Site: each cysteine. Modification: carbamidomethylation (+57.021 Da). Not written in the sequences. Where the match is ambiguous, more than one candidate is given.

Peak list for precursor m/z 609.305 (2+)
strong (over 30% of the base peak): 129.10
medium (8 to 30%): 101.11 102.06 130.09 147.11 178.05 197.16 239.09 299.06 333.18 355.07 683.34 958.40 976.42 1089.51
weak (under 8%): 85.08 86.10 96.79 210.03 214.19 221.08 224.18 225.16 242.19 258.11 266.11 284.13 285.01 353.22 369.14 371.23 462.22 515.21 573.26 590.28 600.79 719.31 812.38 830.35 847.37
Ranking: {"KLEQEQEGEK": "confident, 99%"}
Monoisotopic mass: 1216.5935 Da; Share of listed intensity explained: 70%; Cleavages seen: 8 of 9; Measured neutral mass: 1216.595 Da
Peak assignments:
y1-H2O	129.10
y1	147.11
y8	976.42
y9	1089.51
y3	333.18
y1-NH3	130.09
a1	101.11
Imm-E	102.06
y8-H2O	958.40
y4	462.22
prec-NH3++	600.79
int. EQ	258.11
b2	242.19
y7	847.37
y7-NH3	830.35
y6	719.31
y5	590.28
Imm-L/I	86.10
b3-H2O	353.22
b2-H2O	224.18
a2	214.19
y5-NH3	573.26
b3	371.23
b2-NH3	225.16

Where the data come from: The study purifies postsynaptic density lattices from rat forebrain synaptic plasma membranes using different octylglucoside detergent concentrations, giving enriched-type and lean-type preparations. Shotgun proteomics of detergent-soluble and insoluble fractions identifies a minimum essential cytoskeleton, tubulin-based, and associated non-essential proteins. Recorded for this sample: organism: Rattus norvegicus. The protease used was trypsin. For these measurements the instrument was Q Exactive and fragmentation was done by HCD.